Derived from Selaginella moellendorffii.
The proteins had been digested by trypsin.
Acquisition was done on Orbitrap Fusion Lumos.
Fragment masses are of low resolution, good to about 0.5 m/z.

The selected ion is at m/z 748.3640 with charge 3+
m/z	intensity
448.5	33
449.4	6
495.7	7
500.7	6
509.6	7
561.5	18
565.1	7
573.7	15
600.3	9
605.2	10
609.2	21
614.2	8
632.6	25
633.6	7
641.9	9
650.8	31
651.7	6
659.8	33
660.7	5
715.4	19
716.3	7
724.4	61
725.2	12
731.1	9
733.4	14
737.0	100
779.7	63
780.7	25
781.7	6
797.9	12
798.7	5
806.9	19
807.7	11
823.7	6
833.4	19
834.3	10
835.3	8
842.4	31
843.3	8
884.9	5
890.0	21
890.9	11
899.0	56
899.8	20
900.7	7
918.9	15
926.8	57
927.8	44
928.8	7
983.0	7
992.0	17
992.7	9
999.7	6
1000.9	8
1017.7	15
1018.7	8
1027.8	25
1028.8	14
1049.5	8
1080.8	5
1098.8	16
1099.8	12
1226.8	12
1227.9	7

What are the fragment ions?
448.5 y4, 561.5 y5 +L, 632.6 y6 +A, 779.7 y7 +F, 926.8 y8 +F, 1027.8 y9 +T, 1098.8 y10 +A, 1226.8 y11 +Q, 614.2 y11++, 737.0 y13++ +FV, 1000.9 y17++, 1017.7 b8, 509.6 b8++, 573.7 b9++ +Q, 609.2 b10++ +A, 806.9 b13++ +TFF, 842.4 b14++ +A, 1080.8 y10-H2O, 999.7 b8-H2O, 650.8 b11-H2O++, 449.4 y4 M+1, 633.6 y6 M+1, 780.7 y7 M+1, 1018.7 b8 M+1, 1028.8 y9 M+1, 1099.8 y10 M+1, 1227.9 y11 M+1

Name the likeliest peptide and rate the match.
#1 ENYLHNFVQATFFALGEDK	confident, 99%

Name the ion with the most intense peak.
The peak at m/z 737.0 comes from y13++, that is, the last 13 residues (FVQATFFALGEDK), charge 2+.